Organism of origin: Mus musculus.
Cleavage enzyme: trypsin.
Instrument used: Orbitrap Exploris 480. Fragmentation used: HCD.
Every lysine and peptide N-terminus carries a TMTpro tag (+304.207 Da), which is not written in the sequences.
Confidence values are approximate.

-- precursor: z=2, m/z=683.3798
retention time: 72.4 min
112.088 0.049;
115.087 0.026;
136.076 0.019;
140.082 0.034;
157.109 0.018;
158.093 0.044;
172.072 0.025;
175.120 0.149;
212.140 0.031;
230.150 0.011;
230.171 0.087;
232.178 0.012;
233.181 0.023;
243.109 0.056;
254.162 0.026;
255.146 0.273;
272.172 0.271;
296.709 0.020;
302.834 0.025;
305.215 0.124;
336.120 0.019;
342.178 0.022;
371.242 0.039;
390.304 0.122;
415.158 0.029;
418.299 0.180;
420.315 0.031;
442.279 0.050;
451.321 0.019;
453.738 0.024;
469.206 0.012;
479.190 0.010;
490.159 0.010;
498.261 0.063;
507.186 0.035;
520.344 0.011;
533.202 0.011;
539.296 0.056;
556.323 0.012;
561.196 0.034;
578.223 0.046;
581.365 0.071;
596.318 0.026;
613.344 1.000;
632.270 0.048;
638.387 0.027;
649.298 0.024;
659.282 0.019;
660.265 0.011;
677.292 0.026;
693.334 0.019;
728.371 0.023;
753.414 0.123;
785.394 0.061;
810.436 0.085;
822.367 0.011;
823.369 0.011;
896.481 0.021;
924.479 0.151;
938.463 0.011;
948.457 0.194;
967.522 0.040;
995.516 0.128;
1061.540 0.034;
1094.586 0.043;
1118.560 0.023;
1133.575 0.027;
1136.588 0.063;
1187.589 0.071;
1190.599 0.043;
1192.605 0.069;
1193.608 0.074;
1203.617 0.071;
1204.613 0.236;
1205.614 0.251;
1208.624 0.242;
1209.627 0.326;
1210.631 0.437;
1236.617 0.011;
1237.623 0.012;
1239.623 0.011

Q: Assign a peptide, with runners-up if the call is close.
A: IYGDGNAVPR (firm)

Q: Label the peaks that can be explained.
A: 613.344 y6 | 255.146 y2-NH3 | 272.172 y2 | 948.457 y9 | 418.299 b1 | 924.479 b6 | 175.120 y1 | 995.516 b7 | 305.215 whole tag | 753.414 b4 | 390.304 a1 | 810.436 b5 | 581.365 b2 | 785.394 y8 | 243.109 internal GNA | 539.296 y5-NH3 | 442.279 y4 | 112.088 imm. R-NH3 | 158.093 y1-NH3 | 1094.586 b8 | 967.522 a7 | 371.242 y3 | 638.387 b3 | 596.318 y6-NH3 | 254.162 y2-H2O | 172.072 internal GN | 728.371 y7 | 342.178 internal GNAV | 896.481 a6 | 336.120 internal YGD | 136.076 imm. Y | 157.109 y1-H2O | 556.323 y5

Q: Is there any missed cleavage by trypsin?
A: No missed sites.